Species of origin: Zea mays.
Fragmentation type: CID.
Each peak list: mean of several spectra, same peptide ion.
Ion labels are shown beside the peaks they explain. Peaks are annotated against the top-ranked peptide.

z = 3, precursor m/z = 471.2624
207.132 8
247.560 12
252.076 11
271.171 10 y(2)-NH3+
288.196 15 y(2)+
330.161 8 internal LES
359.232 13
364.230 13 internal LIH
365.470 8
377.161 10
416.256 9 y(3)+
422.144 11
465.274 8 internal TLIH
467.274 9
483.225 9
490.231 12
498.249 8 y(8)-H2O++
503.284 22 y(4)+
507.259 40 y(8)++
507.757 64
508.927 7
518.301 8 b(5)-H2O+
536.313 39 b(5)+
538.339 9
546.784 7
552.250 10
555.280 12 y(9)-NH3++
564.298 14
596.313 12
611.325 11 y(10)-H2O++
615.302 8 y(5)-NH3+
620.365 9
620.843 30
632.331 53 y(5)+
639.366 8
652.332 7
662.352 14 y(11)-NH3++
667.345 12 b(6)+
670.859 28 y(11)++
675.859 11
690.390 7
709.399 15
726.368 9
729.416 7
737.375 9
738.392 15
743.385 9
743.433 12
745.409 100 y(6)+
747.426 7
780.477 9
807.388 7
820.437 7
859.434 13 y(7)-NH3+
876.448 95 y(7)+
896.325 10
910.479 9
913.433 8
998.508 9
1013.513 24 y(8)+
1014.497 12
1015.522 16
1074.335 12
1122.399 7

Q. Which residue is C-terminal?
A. Arginine, symbol R.

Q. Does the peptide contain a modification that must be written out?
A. No, there is none to report.

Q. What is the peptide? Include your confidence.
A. ATLIHMLESQIR
Assignment confidence: 0.99